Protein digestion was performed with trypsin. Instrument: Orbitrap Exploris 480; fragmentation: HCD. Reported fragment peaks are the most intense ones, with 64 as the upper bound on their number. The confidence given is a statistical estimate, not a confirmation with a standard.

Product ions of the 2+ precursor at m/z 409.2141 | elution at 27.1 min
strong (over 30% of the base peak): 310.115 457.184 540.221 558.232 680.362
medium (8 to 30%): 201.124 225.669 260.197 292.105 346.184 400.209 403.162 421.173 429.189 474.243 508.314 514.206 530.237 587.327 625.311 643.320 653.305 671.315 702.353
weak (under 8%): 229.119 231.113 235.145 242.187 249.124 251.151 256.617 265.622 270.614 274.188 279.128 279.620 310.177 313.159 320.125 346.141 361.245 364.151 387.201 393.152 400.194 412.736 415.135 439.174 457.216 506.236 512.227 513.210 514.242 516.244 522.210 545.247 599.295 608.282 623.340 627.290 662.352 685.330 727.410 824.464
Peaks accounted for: {"y2 +IK": 260.197, "y3 +T": 361.245, "y4 +F": 508.314, "y5 +D": 623.340, "y6 +G": 680.362, "b3 +HGD": 310.115, "b4 +F": 457.184, "b5 +T": 558.232, "b5++": 279.620, "b6 +I": 671.315, "y2-H2O": 242.187, "y6-H2O": 662.352, "b3-H2O": 292.105, "b4-H2O": 439.174, "b5-H2O": 540.221, "b5-H2O++": 270.614, "b6-H2O": 653.305, "a4": 429.189, "a5": 530.237, "a6": 643.320, "precursor-H2O++": 400.209, "internal FT-H2O": 231.113, "internal FT": 249.124, "internal GDF": 320.125, "internal DFT-H2O": 346.141, "internal DFT": 364.151, "internal GDFT": 421.173}
Putative peptide: HGDFTIK (near certain, 99%)
Modifications: none
Mass error: +0.8 ppm
Intensity explained: 67%
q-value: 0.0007
Observed mass: 816.414 Da